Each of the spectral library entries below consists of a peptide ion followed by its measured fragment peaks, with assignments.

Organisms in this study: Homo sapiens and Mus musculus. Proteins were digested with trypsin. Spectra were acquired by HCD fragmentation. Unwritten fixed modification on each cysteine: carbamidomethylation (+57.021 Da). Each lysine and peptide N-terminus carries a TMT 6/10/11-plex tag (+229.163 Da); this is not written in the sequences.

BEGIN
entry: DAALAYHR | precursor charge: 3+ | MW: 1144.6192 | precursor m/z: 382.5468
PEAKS
110.063=2
110.071=37 (imm. H)
112.087=4 (imm. R-NH3)
116.071=3
120.081=5
136.076=28 (imm. Y)
155.093=4
156.077=4
156.593=5 (y2^2)
157.109=2 (y1-H2O)
157.133=3
158.092=9 (y1-NH3)
166.061=3
175.119=60 (y1)
180.088=2
188.160=2
207.113=5
228.113=2
230.170=18 (cleaved tag)
234.134=2
238.124=5 (y3^2)
248.181=20
252.146=9
273.134=5 (int. YH-CO)
273.213=6
273.642=2 (y4^2)
277.141=5
278.124=5
284.104=4
294.167=4 (y2-H2O)
295.152=14 (y2-NH3)
301.130=13 (int. YH)
310.690=7
312.178=27 (y2)
328.217=3
343.253=2
345.150=3
345.197=46 (b1)
354.155=3
366.198=3
372.167=7 (int. AYH)
376.276=6
380.195=2
388.240=37 (a2)
401.715=2
416.169=2
416.234=96 (b2)
420.280=3
440.203=2
458.216=6 (y3-NH3)
459.207=3
459.277=33 (a3)
475.241=27 (y3)
487.271=100 (b3)
494.225=2
506.318=3
529.253=4 (y4-NH3)
546.278=35 (y4)
546.370=3
572.358=6 (a4)
600.354=18 (b4)
607.358=5
659.360=3 (y5)
671.391=4 (b5)
END
Assignment confidence: 99%

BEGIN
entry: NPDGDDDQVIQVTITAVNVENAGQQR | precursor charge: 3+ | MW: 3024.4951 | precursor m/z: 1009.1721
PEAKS
119.969=10
122.470=10
125.650=11
135.371=12
138.905=12
155.933=12
175.118=33 (y1)
178.300=21
200.140=20
219.804=13
230.170=33 (cleaved tag)
242.149=31 (int. IQ)
303.177=20 (y2)
311.171=35
344.212=100 (b1)
499.555=17
543.727=31
548.342=20
556.293=39 (b3)
593.271=43
593.764=46
649.800=18
673.333=41 (y6)
674.351=18
728.338=21 (b5)
802.390=16 (y7)
843.364=26 (b6)
901.438=17 (y8)
958.386=47 (b7)
959.408=23
1015.491=37 (y9)
1016.492=41 (y9 13C)
1086.453=100 (b8)
1114.554=58 (y10)
1185.538=97 (b9)
1286.631=46 (y12)
1287.640=65 (y12 13C)
1298.601=40 (b10)
1299.603=48 (b10 13C)
1400.724=26
1501.781=34
1502.757=36
1572.939=20
END
Assignment confidence: 99%

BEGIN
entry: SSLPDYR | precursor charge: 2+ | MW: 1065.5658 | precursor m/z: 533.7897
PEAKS
136.076=6 (imm. Y)
158.092=4 (y1-NH3)
175.119=14 (y1)
206.092=4
213.087=3 (int. PD)
230.170=11 (cleaved tag)
248.180=1
278.150=1
289.207=2 (a1)
303.145=1
317.202=6 (b1)
321.156=8 (y2-NH3)
338.182=100 (y2)
375.235=5
386.224=2 (b2-H2O)
404.234=12 (b2)
484.761=1
489.323=8 (a3)
499.307=3 (b3-H2O)
501.301=8
501.810=3
517.318=20 (b3)
550.260=1 (y4)
558.345=2
601.384=2
627.365=1
657.413=3
693.344=1
729.397=46 (b5)
750.375=1 (y6)
837.407=2
892.445=1
908.447=3
909.448=7
END
Assignment confidence: 95%

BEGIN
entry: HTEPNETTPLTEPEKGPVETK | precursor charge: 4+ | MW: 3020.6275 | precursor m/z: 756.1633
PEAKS
156.076=12
183.148=25 (int. PL-CO)
185.091=10
211.143=18 (int. PL)
212.102=16 (int. PN)
230.169=37 (cleaved tag)
257.123=7
294.180=11 (int. TPL-H2O)
299.164=6 (b3^2)
312.191=12 (int. TPL)
341.145=15 (int. EPN)
347.688=9 (b4^2)
367.228=23 (b1)
376.275=15 (y1)
390.711=6
404.710=21 (b5^2)
407.155=6
424.181=13
433.296=10
441.233=7 (int. PLTE)
455.236=6
468.276=16 (b2)
469.231=19 (b6^2)
477.322=11 (y2)
502.237=9
510.751=21 (b7-H2O^2)
552.270=9
553.286=5
569.325=12 (a3)
579.309=9 (b3-H2O)
597.319=100 (b3)
606.366=12 (y3)
608.887=16 (y7^2)
654.355=10
721.933=98 (y9^2)
723.359=16
733.437=6
734.442=6
735.414=11
766.394=8
777.447=9 (y10-H2O^2)
786.456=20 (y10^2)
792.370=6
802.486=11 (y5)
808.417=17 (b5)
836.979=38 (y11^2)
858.349=15
859.509=22 (y6)
868.436=7
893.515=8 (y12^2)
894.024=12 (y12^2 13C)
909.455=7 (a6)
933.040=6 (y13-H2O^2)
937.456=16 (b6)
942.048=71 (y13^2)
993.071=7
1020.488=8 (b7-H2O)
1024.578=6
1038.502=7 (b7)
1121.546=8 (b8-H2O)
1139.552=10 (b8)
1286.744=8
1442.854=8 (y9)
1725.962=6
END
Assignment confidence: 99%